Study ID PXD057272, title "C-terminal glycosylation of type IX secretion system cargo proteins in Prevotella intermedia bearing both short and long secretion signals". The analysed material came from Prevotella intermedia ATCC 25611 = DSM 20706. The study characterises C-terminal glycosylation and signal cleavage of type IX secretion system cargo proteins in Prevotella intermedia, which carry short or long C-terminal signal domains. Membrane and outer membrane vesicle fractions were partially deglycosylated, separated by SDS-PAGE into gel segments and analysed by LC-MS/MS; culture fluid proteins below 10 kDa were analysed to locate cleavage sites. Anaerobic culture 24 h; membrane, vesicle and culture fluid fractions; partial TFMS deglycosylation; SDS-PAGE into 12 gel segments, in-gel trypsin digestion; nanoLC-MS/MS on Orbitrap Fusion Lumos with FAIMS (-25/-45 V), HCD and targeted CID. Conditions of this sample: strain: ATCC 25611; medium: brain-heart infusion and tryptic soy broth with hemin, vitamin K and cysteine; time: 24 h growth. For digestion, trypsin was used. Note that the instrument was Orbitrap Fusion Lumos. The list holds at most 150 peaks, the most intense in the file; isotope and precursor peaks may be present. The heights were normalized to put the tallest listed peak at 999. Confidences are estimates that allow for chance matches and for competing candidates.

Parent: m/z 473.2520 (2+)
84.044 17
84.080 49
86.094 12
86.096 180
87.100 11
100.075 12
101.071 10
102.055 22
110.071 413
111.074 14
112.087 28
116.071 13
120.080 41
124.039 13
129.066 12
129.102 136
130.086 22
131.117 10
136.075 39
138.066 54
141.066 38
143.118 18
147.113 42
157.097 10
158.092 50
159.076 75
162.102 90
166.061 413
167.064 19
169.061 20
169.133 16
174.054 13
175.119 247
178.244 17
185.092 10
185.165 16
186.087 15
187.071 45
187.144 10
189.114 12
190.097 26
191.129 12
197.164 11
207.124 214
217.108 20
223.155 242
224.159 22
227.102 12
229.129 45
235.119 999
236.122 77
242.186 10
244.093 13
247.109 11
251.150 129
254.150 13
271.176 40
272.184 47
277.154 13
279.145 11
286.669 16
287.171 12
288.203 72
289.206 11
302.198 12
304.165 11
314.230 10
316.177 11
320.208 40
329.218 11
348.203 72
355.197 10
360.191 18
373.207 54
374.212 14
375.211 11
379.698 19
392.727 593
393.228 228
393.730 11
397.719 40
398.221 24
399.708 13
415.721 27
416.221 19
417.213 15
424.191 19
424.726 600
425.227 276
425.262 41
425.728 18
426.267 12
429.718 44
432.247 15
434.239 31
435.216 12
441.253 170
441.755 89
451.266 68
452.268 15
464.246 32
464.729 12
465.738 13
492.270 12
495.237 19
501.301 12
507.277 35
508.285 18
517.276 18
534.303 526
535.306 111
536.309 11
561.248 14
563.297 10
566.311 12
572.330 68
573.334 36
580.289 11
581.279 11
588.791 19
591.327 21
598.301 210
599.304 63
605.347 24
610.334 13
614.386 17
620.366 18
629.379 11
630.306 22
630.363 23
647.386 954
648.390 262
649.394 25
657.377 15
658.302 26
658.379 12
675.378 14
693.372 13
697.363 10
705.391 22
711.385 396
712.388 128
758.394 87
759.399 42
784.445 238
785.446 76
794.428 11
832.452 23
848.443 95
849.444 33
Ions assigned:
* 175.12 = y1 +R
* 288.20 = y2 +L
* 451.27 = y3 +Y
* 598.30 = y4 +M[Oxidation]
* 711.39 = y5 +I
* 848.44 = y6 +H
* 424.73 = y6++
* 235.12 = b2 +PH
* 348.20 = b3 +I
* 495.24 = b4 +M[Oxidation]
* 658.30 = b5 +Y
* 158.09 = y1-NH3
* 271.18 = y2-NH3
* 434.24 = y3-NH3
* 534.30 = y4-CH4SO
* 580.29 = y4-H2O
* 581.28 = y4-NH3
* 647.39 = y5-CH4SO
* 784.45 = y6-CH4SO
* 392.73 = y6-CH4SO++
* 217.11 = b2-H2O
* 207.12 = a2
* 320.21 = a3
* 630.31 = a5
* 441.25 = precursor-CH4SO++
* 464.25 = precursor-H2O++
* 223.16 = internal-HI-CO
* 251.15 = internal-HI
* 277.15 = internal-YL
* 424.19 = internal-IM[Oxidation]Y
* 561.25 = internal-HIM[Oxidation]Y
* 86.10 = imm L/I
* 110.07 = imm H
* 112.09 = imm R-NH3
* 136.08 = imm Y
* 87.10 = imm L/I iso1
* 111.07 = imm H iso1
* 224.16 = internal-HI-CO iso1
* 236.12 = b2 iso1
* 289.21 = y2 iso1
* 393.23 = y6-CH4SO++ iso1
* 393.73 = y6-CH4SO++ iso2
* 425.23 = y6++ iso1
* 425.73 = y6++ iso2
* 441.76 = precursor-CH4SO++ iso1
* 452.27 = y3 iso1
* 535.31 = y4-CH4SO iso1
* 536.31 = y4-CH4SO iso2
* 599.30 = y4 iso1
* 648.39 = y5-CH4SO iso1
* 649.39 = y5-CH4SO iso2
* 712.39 = y5 iso1
* 785.45 = y6-CH4SO iso1
* 849.44 = y6 iso1
What it could be:
- PHIM[Oxidation]YLR: secure, 99%
Modified residues: oxidation on M4
Elemental formula: C43H68N12O10S
Explained intensity: 76%
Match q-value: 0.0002
Precursor neutral mass: 944.489 Da
Residues whose order the peaks leave open: none